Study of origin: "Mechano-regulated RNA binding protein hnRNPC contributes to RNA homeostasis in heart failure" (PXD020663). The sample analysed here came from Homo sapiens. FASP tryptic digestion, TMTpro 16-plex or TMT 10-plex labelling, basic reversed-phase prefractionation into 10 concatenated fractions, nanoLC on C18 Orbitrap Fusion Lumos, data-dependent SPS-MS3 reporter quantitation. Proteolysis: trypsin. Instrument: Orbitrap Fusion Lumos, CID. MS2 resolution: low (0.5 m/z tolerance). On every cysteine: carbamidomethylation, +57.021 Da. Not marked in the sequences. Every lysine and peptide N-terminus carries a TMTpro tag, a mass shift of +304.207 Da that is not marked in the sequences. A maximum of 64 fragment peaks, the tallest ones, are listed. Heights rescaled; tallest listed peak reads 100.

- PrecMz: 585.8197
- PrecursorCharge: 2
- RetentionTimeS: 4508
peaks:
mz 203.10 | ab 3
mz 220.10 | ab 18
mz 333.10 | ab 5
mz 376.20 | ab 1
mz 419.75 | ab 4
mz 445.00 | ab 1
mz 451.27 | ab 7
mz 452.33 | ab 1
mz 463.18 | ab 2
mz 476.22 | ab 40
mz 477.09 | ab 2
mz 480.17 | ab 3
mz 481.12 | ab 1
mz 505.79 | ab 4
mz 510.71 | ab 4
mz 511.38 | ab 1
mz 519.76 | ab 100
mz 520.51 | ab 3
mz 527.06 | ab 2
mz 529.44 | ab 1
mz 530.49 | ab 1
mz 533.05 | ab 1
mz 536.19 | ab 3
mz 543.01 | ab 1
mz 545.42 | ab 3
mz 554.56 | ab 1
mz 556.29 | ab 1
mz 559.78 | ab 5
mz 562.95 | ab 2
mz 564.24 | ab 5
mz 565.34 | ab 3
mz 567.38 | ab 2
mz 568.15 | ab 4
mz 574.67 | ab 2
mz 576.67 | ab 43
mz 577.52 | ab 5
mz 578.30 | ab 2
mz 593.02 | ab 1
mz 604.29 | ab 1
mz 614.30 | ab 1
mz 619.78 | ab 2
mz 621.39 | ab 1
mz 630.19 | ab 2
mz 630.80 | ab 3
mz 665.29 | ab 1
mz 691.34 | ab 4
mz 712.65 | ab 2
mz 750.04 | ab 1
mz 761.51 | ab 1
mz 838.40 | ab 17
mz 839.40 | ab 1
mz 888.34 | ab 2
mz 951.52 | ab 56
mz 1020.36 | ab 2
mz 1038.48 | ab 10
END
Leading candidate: ASIDFLSN
Confidence: 99%
Formula: C46[13C]7H84N10[15N]2O17
Calculated mass: 1169.6253 Da
From protein: Heat shock 70 kDa protein 12B (HSPA12B, Q96MM6)
Location: 679-686
Order not shown by the fragments: A1-D4
Assigned peaks:
* 203.10 = y(2)-NH3
* 220.10 = y(2)
* 333.10 = y(3)
* 480.17 = y(4)
* 481.12 = y(4) iso1
* 576.67 = p-H2O++
* 691.34 = b(4)
* 838.40 = b(5)
* 839.40 = b(5) iso1
* 951.52 = b(6)
* 1038.48 = b(7)